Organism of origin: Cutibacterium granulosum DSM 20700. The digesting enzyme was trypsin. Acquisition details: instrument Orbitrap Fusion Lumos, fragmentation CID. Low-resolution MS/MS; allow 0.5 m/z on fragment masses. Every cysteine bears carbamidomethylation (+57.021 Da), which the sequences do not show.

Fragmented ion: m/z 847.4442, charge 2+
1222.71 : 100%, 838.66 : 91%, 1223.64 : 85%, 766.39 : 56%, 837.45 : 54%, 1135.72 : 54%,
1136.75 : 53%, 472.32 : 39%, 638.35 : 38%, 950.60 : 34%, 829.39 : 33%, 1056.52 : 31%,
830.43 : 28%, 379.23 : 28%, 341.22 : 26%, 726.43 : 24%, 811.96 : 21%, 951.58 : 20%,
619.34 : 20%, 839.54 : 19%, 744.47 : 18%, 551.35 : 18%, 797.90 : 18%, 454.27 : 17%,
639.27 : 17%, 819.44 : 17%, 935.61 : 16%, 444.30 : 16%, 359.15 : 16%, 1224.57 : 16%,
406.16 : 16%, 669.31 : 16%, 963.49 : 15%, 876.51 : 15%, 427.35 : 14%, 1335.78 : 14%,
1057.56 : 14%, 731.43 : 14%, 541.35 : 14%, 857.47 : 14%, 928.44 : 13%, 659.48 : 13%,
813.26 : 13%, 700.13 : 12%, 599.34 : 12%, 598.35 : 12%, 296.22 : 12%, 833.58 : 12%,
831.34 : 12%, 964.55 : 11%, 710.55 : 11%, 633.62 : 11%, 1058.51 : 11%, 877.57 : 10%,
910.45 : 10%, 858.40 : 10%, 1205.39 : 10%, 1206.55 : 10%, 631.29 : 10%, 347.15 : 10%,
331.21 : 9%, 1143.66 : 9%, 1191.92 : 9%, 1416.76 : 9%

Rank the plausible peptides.
TGSLISGQLAQSTATMK
Confidence in the match: very strong

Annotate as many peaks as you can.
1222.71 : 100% y(12), 838.66 : 91% p-18^2, 1223.64 : 85% y(12) M+1, 766.39 : 56% y(7), 837.45 : 54% y(8), 1135.72 : 54% y(11),
1136.75 : 53% unknown, 472.32 : 39% b(5), 638.35 : 38% y(6), 950.60 : 34% y(9), 829.39 : 33% unknown, 1056.52 : 31% b(11),
830.43 : 28% unknown, 379.23 : 28% y(3), 341.22 : 26% b(4)-18, 726.43 : 24% b(8)-18, 811.96 : 21% unknown, 951.58 : 20% y(9) M+1,
619.34 : 20% unknown, 839.54 : 19% unknown, 744.47 : 18% b(8), 551.35 : 18% y(5), 797.90 : 18% unknown, 454.27 : 17% b(5)-18,
639.27 : 17% y(6) M+1, 819.44 : 17% y(8)-18, 935.61 : 16% unknown, 444.30 : 16% a(5), 359.15 : 16% b(4), 1224.57 : 16% unknown,
406.16 : 16% unknown, 669.31 : 16% unknown, 963.49 : 15% unknown, 876.51 : 15% unknown, 427.35 : 14% unknown, 1335.78 : 14% y(13),
1057.56 : 14% b(11) M+1, 731.43 : 14% unknown, 541.35 : 14% b(6)-18, 857.47 : 14% b(9), 928.44 : 13% b(10), 659.48 : 13% unknown,
813.26 : 13% unknown, 700.13 : 12% unknown, 599.34 : 12% unknown, 598.35 : 12% b(7)-18, 296.22 : 12% unknown, 833.58 : 12% unknown,
831.34 : 12% unknown, 964.55 : 11% unknown, 710.55 : 11% unknown, 633.62 : 11% unknown, 1058.51 : 11% unknown, 877.57 : 10% unknown,
910.45 : 10% b(10)-18, 858.40 : 10% unknown, 1205.39 : 10% unknown, 1206.55 : 10% unknown, 631.29 : 10% unknown, 347.15 : 10% unknown,
331.21 : 9% a(4), 1143.66 : 9% b(12), 1191.92 : 9% unknown, 1416.76 : 9% b(15)

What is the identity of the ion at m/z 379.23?
The signal at m/z 379.23 corresponds to y(3), namely the last 3 residues (TMK), charge 1+.

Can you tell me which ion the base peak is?
m/z 1222.71 is due to y(12), that is, the last 12 residues (SGQLAQSTATMK), charge 1+.

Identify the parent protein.
Chitinase (H641_09748, U1G9G1), residues 231 to 247; it is shared, with other genes numbering 1.